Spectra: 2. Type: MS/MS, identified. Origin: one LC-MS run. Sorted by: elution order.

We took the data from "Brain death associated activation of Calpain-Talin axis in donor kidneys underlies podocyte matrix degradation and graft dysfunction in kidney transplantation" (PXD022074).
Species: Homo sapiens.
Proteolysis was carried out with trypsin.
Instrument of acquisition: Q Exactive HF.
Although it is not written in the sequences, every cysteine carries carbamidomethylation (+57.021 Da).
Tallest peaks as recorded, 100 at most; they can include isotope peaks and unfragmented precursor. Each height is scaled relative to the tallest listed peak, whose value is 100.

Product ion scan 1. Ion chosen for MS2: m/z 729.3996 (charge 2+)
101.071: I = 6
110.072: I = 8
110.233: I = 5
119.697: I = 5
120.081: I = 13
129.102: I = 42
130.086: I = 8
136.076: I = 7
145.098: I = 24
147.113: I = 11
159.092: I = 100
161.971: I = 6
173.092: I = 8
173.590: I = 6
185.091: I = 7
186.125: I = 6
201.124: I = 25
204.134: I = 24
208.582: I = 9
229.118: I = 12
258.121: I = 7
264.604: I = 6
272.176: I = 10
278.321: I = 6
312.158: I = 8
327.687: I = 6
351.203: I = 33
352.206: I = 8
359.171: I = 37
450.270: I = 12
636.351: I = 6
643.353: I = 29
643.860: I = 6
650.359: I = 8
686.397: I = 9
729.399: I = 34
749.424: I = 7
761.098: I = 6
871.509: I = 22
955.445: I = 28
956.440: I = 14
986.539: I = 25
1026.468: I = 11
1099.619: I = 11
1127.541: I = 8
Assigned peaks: 110.072 is immonium H, 120.081 is immonium F, 129.102 is y1-H2O, 130.086 is y1-NH3, 145.098 is a2, 147.113 is y1, 159.092 is immonium W, 173.092 is b2, 186.125 is y2-H2O, 201.124 is internal LD-CO, 204.134 is y2, 229.118 is internal LD, 258.121 is internal AW, 351.203 is y3, 352.206 is y3 isotope, 359.171 is b3, 450.270 is y4, 643.353 is y11++, 643.860 is y11++ isotope, 686.397 is y6, 729.399 is p++, 871.509 is y8, 986.539 is y9, 1099.619 is y10
Best match: TAWLDGKHVVFGK - secure
Formula: C69H104N18O17 | Calculated mass: 1456.7827 Da | Backbone bonds with an ion: 9 of 12 | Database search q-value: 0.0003 | Source protein: Peptidyl-prolyl cis-trans isomerase B (PPIB, P23284)

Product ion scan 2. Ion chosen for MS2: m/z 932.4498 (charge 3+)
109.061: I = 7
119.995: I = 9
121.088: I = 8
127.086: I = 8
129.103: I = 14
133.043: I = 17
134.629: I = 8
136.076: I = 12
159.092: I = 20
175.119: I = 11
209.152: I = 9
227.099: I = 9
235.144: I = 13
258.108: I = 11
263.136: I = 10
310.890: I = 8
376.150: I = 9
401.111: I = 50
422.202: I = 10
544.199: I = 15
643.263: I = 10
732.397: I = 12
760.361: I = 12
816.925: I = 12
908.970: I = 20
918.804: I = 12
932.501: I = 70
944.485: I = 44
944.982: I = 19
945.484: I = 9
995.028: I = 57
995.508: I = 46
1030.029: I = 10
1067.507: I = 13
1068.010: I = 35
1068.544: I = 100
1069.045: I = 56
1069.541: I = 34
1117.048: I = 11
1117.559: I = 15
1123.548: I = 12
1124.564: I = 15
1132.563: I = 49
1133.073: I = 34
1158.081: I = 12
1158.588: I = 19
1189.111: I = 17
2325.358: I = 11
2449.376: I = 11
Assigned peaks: 133.043 is immonium C(cam), 175.119 is y1, 401.111 is b3-H2O, 732.397 is y8, 908.970 is y18++, 944.485 is y19++, 944.982 is y19++ isotope, 945.484 is y19++ 2nd isotope, 1068.544 is y21++, 1069.045 is y21++ isotope, 1069.541 is y21++ 2nd isotope, 1132.563 is y11, 1189.111 is y23++
Best match: EECLQFTANALALAMERDGSSGGVIR - probable
Formula: C116H191N35O41S2 | Calculated mass: 2794.3378 Da | Backbone bonds with an ion: 7 of 25 | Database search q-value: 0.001 | Source protein: Proteasome subunit beta type-6 (PSMB6, P28072)